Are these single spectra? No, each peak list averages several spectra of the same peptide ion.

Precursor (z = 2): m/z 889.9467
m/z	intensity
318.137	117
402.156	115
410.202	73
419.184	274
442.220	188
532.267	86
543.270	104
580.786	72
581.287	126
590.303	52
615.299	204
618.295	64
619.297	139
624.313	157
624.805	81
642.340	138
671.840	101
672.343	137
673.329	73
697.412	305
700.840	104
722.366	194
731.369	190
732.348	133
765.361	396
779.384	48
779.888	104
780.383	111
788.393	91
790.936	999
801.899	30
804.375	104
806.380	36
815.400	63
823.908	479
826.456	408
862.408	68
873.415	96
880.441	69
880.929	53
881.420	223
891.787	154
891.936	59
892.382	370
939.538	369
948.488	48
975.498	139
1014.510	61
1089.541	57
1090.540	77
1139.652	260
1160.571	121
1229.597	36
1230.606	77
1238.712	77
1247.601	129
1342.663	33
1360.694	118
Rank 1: FVYAHFPINASITNAN
Confidence: very high
Modifications: none | Formula: C83H119N21O23 | Cleavages seen: 12 of 15 | Order not fixed by the main ion series: F1-Y3, A4-H5
Ion assignments: 823.908 is b15(2+), 765.361 is b6, 419.184 is y4, 881.420 is parent-NH3(2+), 615.299 is b11-H2O(2+), 722.366 is b13-H2O(2+), 731.369 is b13(2+), 624.313 is b11(2+), 975.498 is b8, 619.297 is y6, 672.343 is b12-H2O(2+) iso1, 1247.601 is b11, 1160.571 is b10, 1360.694 is b12, 318.137 is y3, 402.156 is y4-NH3, 780.383 is b14-NH3(2+) iso1, 779.888 is b14-NH3(2+), 804.375 is y8, 671.840 is b12-H2O(2+), 788.393 is b14(2+), 532.267 is y5, 624.805 is b11(2+) iso1, 1090.540 is b9 iso1, 410.202 is b3, 580.786 is b10(2+), 862.408 is b7, 618.295 is b5, 815.400 is b15-NH3(2+), 1014.510 is y10, 1089.541 is b9, 880.929 is parent-H2O(2+), 590.303 is a5, 779.384 is b14-H2O(2+), 1229.597 is b11-H2O, 1342.663 is b12-H2O

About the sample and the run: The material is from Zea mays. The spectra were recorded with CID fragmentation.